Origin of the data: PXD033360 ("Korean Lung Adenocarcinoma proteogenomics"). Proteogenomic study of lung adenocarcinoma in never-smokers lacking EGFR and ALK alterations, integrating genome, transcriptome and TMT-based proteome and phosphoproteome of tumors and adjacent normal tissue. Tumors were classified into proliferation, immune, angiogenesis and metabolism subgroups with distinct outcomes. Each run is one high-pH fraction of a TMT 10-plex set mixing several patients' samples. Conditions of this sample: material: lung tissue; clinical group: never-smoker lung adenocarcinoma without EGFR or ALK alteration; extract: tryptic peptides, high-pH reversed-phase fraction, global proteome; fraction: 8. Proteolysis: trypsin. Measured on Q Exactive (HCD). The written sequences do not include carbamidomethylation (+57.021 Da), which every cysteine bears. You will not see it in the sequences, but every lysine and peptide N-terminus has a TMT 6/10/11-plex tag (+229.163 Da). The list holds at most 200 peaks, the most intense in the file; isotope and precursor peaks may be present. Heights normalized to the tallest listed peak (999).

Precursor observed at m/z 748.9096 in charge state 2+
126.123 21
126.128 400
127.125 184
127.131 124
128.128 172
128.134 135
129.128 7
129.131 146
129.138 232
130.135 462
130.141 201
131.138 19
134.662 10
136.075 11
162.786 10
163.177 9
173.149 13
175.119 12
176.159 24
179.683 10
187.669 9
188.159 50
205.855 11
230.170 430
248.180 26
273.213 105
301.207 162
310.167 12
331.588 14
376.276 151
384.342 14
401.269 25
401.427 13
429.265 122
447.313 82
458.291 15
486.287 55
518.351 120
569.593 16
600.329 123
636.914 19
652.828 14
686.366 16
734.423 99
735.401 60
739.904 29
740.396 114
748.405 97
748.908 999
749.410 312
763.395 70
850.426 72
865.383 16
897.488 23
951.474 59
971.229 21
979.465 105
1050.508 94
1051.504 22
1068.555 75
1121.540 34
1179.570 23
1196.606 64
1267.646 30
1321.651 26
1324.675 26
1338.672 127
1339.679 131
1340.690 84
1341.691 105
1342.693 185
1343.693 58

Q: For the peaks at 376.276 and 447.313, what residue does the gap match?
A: Between the peaks lies a gap of 71.037, matching alanine (A), for which the residue mass is 71.037.

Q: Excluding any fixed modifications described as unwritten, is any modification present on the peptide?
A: None to report.

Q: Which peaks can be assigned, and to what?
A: 376.276 [y1], 447.313 [y2], 518.351 [y3], 734.423 [y5], 897.488 [y6], 1068.555 [y8], 1196.606 [y9], 301.207 [b1], 429.265 [b2], 486.287 [b3], 600.329 [b4], 763.395 [b5], 850.426 [b6], 979.465 [b7], 1050.508 [b8], 1121.540 [b9], 1179.570 [y9-NH3], 273.213 [a1], 401.269 [a2], 458.291 [a3], 735.401 [a5], 951.474 [a7], 739.904 [precursor-H2O(2+)], 740.396 [precursor-NH3(2+)], 748.908 [precursor(2+)], 136.075 [imm(Y)], 230.170 [whole tag], 126.123 [tag reporter], 126.128 [tag reporter], 127.125 [tag reporter], 127.131 [tag reporter], 128.128 [tag reporter], 128.134 [tag reporter], 129.128 [tag reporter], 129.131 [tag reporter], 129.138 [tag reporter], 130.135 [tag reporter], 130.141 [tag reporter], 131.138 [tag reporter], 749.410 [precursor(2+) M+1], 1051.504 [b8 M+1]

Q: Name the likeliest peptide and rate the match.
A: AQGNYSEAAK
ID confidence: 0.99
Alternatives: none in contention

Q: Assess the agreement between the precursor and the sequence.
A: Since the calculated m/z is 748.9091, the error works out to +0.7 ppm.

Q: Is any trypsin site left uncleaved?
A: None.

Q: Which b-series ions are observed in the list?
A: b1, b2, b3, b4, b5, b6, b7, b8 and b9.

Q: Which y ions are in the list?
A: y1, y2, y3, y5, y6, y8 and y9.